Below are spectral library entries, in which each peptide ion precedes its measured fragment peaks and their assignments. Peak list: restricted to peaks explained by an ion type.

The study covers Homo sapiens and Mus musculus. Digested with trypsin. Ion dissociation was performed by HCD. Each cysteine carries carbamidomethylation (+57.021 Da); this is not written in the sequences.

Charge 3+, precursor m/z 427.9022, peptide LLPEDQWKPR
159.091 (45) = imm(W)
175.118 (39) = y1
199.180 (100) = a2
227.176 (30) = b2
272.171 (38) = y2
352.514 (62) = y8+++
528.268 (89) = y8++
586.347 (18) = y4
714.400 (20) = y5
829.423 (41) = y6
958.466 (33) = y7
Certainty: confident, 99%

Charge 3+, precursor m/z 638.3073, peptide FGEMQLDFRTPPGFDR
120.081 (100) = imm(F)
175.119 (20) = y1
205.097 (14) = b2
334.140 (14) = b3
546.785 (37) = y9++
604.299 (14) = y10++
660.839 (17) = y11++
724.871 (15) = y12++
790.385 (36) = y13++
854.908 (13) = y14++
883.415 (45) = y15++
Certainty: confident, 99%

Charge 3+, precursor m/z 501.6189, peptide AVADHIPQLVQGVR
110.071 (52) = imm(H)
143.118 (82) = a2
171.113 (27) = b2
175.119 (29) = y1
324.130 (60) = internal ADH
331.206 (16) = y3
437.214 (21) = internal ADHI
459.267 (58) = y4
558.336 (37) = y5
607.322 (27) = b6
832.432 (29) = b8
896.532 (100) = y8
Certainty: confident, 99%

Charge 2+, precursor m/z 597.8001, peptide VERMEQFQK
120.080 (42) = imm(F)
129.102 (100) = y1-H2O
130.086 (24) = y1-NH3
147.113 (50) = y1
201.123 (10) = a2
257.161 (17) = y2-H2O
258.145 (21) = y2-NH3
275.172 (10) = y2
385.222 (9) = b3
387.183 (20) = b6++
422.240 (8) = y3
460.718 (7) = b7++
589.288 (61) = parent-NH3++
645.302 (28) = b5
773.362 (77) = b6
810.385 (7) = y6
892.434 (50) = a7
920.428 (72) = b7
949.447 (10) = y7-NH3
1020.491 (17) = a8
1048.484 (51) = b8
Certainty: confident, 99%